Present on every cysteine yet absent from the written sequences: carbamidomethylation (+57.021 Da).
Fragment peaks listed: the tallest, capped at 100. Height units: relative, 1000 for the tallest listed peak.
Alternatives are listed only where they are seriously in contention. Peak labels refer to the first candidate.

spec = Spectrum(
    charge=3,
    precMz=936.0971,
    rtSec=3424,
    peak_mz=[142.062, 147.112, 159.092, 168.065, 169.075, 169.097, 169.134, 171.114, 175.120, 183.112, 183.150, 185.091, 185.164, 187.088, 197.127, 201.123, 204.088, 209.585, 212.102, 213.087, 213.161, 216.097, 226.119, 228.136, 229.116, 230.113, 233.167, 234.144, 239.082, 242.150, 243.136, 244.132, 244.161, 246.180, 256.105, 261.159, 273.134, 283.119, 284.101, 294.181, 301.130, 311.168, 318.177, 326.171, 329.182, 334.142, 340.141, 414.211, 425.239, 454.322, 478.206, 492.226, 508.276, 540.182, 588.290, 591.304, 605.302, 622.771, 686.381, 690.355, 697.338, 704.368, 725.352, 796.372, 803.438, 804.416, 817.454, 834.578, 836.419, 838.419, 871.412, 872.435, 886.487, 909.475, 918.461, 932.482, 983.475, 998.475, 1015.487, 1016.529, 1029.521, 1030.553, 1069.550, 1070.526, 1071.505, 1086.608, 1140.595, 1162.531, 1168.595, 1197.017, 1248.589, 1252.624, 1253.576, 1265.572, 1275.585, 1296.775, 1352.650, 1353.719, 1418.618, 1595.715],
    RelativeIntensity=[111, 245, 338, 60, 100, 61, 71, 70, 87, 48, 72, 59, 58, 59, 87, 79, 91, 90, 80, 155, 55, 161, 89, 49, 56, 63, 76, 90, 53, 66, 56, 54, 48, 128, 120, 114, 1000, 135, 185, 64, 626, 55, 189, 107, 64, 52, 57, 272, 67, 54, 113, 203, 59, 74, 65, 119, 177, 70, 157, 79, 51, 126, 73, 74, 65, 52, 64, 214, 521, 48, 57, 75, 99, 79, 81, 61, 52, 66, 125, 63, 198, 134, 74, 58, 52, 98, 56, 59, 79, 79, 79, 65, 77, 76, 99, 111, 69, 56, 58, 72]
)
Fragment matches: [(147.112, "y1 +K"), (261.159, "y2 +N"), (318.177, "y3 +G"), (478.206, "y4 +C"), (591.304, "y5 +L"), (690.355, "y6 +V"), (803.438, "y7 +I"), (918.461, "y8 +D"), (1418.618, "y12"), (1197.017, "y20(2+)"), (1253.576, "y21(2+) +I"), (301.130, "b2 +NW"), (414.211, "b3 +I"), (244.132, "y2-17"), (283.119, "b2-18"), (284.101, "b2-17"), (725.352, "b6-17"), (273.134, "a2"), (311.168, "internal-ISQ-18"), (326.171, "internal-PDI"), (329.182, "internal-ISQ"), (425.239, "internal-PDIV"), (159.092, "immonium W")]
Best candidate: NWISQLQM[+15.9949]HAYCENPDIVLCGNK, 0.99
Monoisotopic mass: 2805.2673 Da | Precursor error: +0.8 ppm | Matched intensity: 38% | Neutral mass: 2805.269 Da | Residues whose order the peaks leave open: N1-W2, S4-Y11, C12-P15

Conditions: Origin (species): Homo sapiens. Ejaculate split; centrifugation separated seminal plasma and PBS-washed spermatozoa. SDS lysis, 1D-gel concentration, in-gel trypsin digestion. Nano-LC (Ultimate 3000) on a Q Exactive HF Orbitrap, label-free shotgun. Sample conditions: material: whole ejaculate; clinical group: healthy normozoospermic fertile. Protease for the digest: trypsin. MS/MS acquired on Q Exactive HF.